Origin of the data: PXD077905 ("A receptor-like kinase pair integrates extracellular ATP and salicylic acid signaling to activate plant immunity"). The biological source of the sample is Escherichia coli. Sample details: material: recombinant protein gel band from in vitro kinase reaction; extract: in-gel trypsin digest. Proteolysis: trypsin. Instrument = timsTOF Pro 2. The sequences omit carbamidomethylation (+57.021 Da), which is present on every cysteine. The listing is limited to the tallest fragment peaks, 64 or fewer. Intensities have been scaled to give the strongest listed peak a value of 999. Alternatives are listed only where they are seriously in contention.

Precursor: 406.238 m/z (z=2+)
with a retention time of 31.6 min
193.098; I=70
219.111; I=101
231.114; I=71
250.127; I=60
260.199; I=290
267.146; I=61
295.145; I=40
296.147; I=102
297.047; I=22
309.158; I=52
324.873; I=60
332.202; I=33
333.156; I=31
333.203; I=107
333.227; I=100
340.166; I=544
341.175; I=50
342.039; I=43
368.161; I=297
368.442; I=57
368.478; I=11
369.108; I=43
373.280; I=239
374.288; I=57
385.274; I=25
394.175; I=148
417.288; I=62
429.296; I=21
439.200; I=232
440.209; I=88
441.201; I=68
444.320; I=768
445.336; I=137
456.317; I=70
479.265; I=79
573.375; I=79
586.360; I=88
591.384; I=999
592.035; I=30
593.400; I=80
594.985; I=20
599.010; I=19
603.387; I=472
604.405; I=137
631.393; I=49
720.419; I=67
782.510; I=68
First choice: EHTALIK
How sure: 50%
Close rivals: something unlisted, 50%
Neutral mass: 810.461 Da
Ion assignments: 444.320: y4+, 340.166: a3+, 368.161: b3+, 260.199: y2+, 373.280: y3+, 439.200: b4+, 333.203: y6-NH3++